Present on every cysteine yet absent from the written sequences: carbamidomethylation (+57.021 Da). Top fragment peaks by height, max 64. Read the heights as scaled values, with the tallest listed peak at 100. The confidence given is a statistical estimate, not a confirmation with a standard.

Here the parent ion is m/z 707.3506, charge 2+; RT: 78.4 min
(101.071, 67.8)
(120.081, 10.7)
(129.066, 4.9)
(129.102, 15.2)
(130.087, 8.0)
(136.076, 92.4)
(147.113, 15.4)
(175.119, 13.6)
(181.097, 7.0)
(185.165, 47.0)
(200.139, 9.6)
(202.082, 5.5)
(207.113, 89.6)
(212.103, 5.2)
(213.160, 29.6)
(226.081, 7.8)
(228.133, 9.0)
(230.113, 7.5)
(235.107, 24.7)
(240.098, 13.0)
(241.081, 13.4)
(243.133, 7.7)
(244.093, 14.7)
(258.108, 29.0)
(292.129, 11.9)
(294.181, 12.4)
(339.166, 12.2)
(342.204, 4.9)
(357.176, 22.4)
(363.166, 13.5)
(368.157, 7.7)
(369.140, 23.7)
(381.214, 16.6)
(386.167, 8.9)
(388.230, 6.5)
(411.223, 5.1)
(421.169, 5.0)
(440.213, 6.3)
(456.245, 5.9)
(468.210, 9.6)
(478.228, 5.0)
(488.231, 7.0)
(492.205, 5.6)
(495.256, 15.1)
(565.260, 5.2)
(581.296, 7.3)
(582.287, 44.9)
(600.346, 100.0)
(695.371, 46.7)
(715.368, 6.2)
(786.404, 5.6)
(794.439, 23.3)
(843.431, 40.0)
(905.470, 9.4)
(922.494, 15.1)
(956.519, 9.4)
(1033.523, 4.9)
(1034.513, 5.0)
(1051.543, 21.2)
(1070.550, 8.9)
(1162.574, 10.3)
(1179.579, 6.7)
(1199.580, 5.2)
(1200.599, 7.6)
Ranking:
1. AYQEQVLSNSFK 0.99
Mods: none
Precursor error: -4.9 ppm
Intensity explained: 71%
Bonds covered: 10 of 11
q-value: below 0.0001
Order not shown by the fragments: A1-Y2
Annotated peaks:
(101.071, 67.8) <imm. Q>
(120.081, 10.7) <imm. F>
(129.066, 4.9) <?>
(129.102, 15.2) <y1-H2O>
(130.087, 8.0) <y1-NH3>
(136.076, 92.4) <imm. Y>
(147.113, 15.4) <y1>
(175.119, 13.6) <?>
(181.097, 7.0) <?>
(185.165, 47.0) <internal VL-CO>
(200.139, 9.6) <internal QV-CO>
(202.082, 5.5) <internal SN>
(207.113, 89.6) <a2>
(212.103, 5.2) <?>
(213.160, 29.6) <internal VL>
(226.081, 7.8) <?>
(228.133, 9.0) <internal QV>
(230.113, 7.5) <internal QE-CO>
(235.107, 24.7) <b2>
(240.098, 13.0) <internal QE-H2O>
(241.081, 13.4) <?>
(243.133, 7.7) <?>
(244.093, 14.7) <?>
(258.108, 29.0) <internal QE>
(292.129, 11.9) <internal YQ>
(294.181, 12.4) <y2>
(339.166, 12.2) <internal EQV-H2O>
(342.204, 4.9) <?>
(357.176, 22.4) <internal EQV>
(363.166, 13.5) <b3>
(368.157, 7.7) <internal QEQ-H2O>
(369.140, 23.7) <?>
(381.214, 16.6) <y3>
(386.167, 8.9) <internal QEQ>
(388.230, 6.5) <?>
(411.223, 5.1) <?>
(421.169, 5.0) <internal YQE>
(440.213, 6.3) <?>
(456.245, 5.9) <?>
(468.210, 9.6) <?>
(478.228, 5.0) <y4-NH3>
(488.231, 7.0) <?>
(492.205, 5.6) <b4>
(495.256, 15.1) <y4>
(565.260, 5.2) <y5-NH3>
(581.296, 7.3) <y10-H2O 2+>
(582.287, 44.9) <y5>
(600.346, 100.0) <?>
(695.371, 46.7) <y6>
(715.368, 6.2) <?>
(786.404, 5.6) <?>
(794.439, 23.3) <y7>
(843.431, 40.0) <?>
(905.470, 9.4) <y8-NH3>
(922.494, 15.1) <y8>
(956.519, 9.4) <?>
(1033.523, 4.9) <y9-H2O>
(1034.513, 5.0) <y9-NH3>
(1051.543, 21.2) <y9>
(1070.550, 8.9) <?>
(1162.574, 10.3) <y10-NH3>
(1179.579, 6.7) <?>
(1199.580, 5.2) <?>
(1200.599, 7.6) <?>

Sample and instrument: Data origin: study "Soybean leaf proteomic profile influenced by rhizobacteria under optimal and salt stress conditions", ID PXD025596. Sampled organism(s): Glycine max. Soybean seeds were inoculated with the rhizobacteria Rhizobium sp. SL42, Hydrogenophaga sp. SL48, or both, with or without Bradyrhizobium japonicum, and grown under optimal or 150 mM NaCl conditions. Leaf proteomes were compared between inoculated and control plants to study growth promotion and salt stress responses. Sample conditions: material: leaf; setting: growth chamber, vermiculite; time: 28 days after planting. The digesting enzyme was trypsin. The data come from Q Exactive HF.